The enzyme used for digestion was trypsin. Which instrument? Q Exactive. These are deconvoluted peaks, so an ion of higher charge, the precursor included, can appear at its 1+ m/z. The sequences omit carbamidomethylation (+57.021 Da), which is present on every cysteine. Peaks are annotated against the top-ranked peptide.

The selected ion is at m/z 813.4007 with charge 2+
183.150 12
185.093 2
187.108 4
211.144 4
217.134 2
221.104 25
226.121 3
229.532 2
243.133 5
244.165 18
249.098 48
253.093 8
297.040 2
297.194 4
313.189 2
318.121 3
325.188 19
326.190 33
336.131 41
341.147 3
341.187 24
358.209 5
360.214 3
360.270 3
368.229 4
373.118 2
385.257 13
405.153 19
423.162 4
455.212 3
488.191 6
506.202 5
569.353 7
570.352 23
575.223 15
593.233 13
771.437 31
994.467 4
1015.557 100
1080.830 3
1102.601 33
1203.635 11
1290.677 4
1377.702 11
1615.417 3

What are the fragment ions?
internal-PL-CO: 183.150
internal-SP: 185.093
internal-PL: 211.144
a2: 221.104
b2: 249.098
b3-H2O: 318.121
b3: 336.131
y3-NH3: 368.229
y3: 385.257
b4-H2O: 405.153
b4: 423.162
b5-H2O: 506.202
b6-H2O: 593.233
y7: 771.437
y9: 1015.557
y10: 1102.601
y11: 1203.635
y12: 1290.677
y13: 1377.702

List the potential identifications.
(pyro)-QHSSTSPFPTSTPLR, probability 0.99

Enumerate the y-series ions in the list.
y3, y7, y9, y10, y11, y12 and y13.

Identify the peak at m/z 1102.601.
That's y10 at m/z 1102.601, in other words the last 10 residues (SPFPTSTPLR), charge 1+.